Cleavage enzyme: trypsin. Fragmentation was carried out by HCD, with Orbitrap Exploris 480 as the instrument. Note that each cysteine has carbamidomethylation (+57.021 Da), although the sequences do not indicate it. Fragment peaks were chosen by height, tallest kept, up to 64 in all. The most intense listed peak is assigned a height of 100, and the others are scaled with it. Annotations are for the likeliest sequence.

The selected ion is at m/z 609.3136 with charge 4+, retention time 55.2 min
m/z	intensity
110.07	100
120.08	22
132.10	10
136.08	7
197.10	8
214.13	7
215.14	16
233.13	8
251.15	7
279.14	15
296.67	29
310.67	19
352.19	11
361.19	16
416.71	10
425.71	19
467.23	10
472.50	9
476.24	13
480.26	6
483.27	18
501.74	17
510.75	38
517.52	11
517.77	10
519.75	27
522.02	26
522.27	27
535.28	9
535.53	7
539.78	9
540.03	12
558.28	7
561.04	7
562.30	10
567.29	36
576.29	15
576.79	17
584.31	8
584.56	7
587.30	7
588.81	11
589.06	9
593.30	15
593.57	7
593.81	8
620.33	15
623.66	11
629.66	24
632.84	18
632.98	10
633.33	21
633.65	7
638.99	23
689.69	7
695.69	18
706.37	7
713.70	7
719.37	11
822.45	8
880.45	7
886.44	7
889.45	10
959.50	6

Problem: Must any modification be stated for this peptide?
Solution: Yes. What should be reported: oxidation on M21.

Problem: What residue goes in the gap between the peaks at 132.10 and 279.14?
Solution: Difference 147.04, in line with methionine (M) with oxidation (residue mass 147.04).

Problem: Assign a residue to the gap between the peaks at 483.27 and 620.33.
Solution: The step is 137.06; histidine (H) has residue mass 137.06 and matches it.

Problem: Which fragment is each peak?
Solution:
132.10: y1
279.14: y2
886.44: y8
214.13: b2
483.27: b5
620.33: b6
310.67: b6^2+
361.19: b7^2+
425.71: b8^2+
476.24: b9^2+
519.75: b10^2+
576.29: b11^2+
632.84: b12^2+
706.37: b13^2+
889.45: b16^2+
593.30: b16^3+
638.99: b17^3+
695.69: b19^3+
719.37: b20^3+
215.14: y2-64
822.45: y8-64
633.33: y11-18^2+
197.10: b2-17
233.13: b5-18^2+
352.19: b7-18^2+
416.71: b8-18^2+
467.23: b9-18^2+
510.75: b10-18^2+
567.29: b11-18^2+
880.45: b16-18^2+
251.15: int. HL
480.26: int. TQHL
110.07: H immonium
120.08: F immonium
576.79: b11^2+ M+1

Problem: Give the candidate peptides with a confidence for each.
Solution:
* GRPATHTETSILFHTQHLGAM[Oxidation]L, 0.99